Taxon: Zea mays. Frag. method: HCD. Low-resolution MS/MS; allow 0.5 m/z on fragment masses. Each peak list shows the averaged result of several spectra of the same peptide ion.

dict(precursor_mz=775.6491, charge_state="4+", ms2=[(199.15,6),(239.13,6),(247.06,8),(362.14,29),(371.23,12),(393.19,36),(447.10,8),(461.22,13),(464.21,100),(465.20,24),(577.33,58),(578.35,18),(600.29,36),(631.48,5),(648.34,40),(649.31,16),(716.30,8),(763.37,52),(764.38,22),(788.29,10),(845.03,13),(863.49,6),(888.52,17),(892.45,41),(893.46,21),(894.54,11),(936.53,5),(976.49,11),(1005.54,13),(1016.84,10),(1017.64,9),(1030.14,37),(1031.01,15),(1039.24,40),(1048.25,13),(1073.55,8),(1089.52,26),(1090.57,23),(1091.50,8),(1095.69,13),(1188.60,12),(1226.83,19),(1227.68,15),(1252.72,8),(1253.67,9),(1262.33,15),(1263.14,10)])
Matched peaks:
393.19 y3
464.21 y4
577.33 y5
648.34 y6
763.37 y7
892.45 y8
1005.54 y9
1030.14 y19++
371.23 b4
1252.72 b12
1048.25 b20++
1262.33 b24++
1089.52 y10-NH3
1039.24 b20-H2O++
1095.69 b21-H2O++
1226.83 b23++ or y23++
465.20 y4 M+1
578.35 y5 M+1
649.31 y6 M+1
764.38 y7 M+1
893.46 y8 M+1
Likeliest peptide: GLLSLYNAAHLVTHDEGTTTLEDAIAFAR 0.90
Modified residues: none
Elemental formula: C137H215N37O45
Explained intensity: 67%
Backbone bonds with an ion: 10 of 28
Source protein: Tau-cadinol synthase (TPS7, Q5GJ59)
Residues: 143-171
Organism: Zea mays
Order not fixed by the main ion series: G1-S4, L5-H10, L11-V12, T13-T20, F27-R29